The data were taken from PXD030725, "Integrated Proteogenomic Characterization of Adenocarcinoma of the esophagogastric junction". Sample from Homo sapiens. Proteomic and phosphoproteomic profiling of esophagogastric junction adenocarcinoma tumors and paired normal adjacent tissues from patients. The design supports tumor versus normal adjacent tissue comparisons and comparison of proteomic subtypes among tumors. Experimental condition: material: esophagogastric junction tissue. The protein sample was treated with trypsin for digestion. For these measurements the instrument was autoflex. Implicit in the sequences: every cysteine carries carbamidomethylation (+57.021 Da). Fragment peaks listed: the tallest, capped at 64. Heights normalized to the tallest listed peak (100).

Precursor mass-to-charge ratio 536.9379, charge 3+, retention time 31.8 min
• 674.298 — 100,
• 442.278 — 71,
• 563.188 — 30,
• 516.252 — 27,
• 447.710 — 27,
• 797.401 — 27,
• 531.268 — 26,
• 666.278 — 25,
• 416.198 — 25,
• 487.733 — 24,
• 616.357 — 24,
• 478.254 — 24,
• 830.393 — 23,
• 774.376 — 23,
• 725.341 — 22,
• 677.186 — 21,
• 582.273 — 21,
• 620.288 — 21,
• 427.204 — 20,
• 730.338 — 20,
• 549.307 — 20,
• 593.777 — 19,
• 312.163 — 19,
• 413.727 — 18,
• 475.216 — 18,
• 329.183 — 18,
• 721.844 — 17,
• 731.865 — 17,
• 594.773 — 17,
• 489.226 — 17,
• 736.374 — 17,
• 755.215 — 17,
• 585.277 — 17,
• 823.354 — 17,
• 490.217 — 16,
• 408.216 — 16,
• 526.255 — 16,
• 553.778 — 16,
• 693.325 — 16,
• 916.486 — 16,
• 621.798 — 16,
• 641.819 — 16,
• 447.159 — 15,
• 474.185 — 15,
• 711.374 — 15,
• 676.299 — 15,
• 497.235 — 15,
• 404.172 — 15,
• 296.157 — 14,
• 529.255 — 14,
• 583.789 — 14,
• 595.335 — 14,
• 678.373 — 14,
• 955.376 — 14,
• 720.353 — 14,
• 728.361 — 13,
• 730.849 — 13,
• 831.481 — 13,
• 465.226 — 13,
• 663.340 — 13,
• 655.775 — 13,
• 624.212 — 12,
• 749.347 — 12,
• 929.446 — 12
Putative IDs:
- HQAQIDHYLGLAN[Deamidated]K [50%]
Precursor neutral mass: 1607.792 Da
Fragment ions: 465.23 b4 | 497.24 b8++ | 516.25 y9++ | 531.27 precursor-NH3+++ | 553.78 b9++ | 582.27 b10++ | 616.36 y6 | 663.34 y12-H2O++ | 676.30 b6-NH3 | 693.33 b6 | 731.87 b13++ | 736.37 y13++ | 830.39 b7 | 916.49 y8